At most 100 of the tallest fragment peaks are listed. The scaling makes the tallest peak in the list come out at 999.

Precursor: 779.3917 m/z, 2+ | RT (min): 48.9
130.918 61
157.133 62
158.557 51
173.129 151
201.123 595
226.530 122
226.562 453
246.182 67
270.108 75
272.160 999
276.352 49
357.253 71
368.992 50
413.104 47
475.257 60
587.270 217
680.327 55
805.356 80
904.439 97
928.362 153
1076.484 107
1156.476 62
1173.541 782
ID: SLALPGDVSNENDVK (very high)
Modified residues: none | Elemental formula: C65H108N18O26 | Calculated monoisotopic mass: 1556.7682 Da | Precursor mass error: +0.4 ppm | Share of listed intensity explained: 71% | Bonds covered: 7 of 14
Annotated peaks:
173.129,a2+
201.123,b2+
246.182,y2+
270.108,internal PGD
272.160,b3+
475.257,y4+
587.270,y11++
904.439,y8+
1076.484,y10+
1173.541,y11+

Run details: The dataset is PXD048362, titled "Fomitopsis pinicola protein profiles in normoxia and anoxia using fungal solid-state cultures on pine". The sample material stems from Fomitopsis pinicola. For digestion, trypsin was used. Spectra from Orbitrap Exploris 480.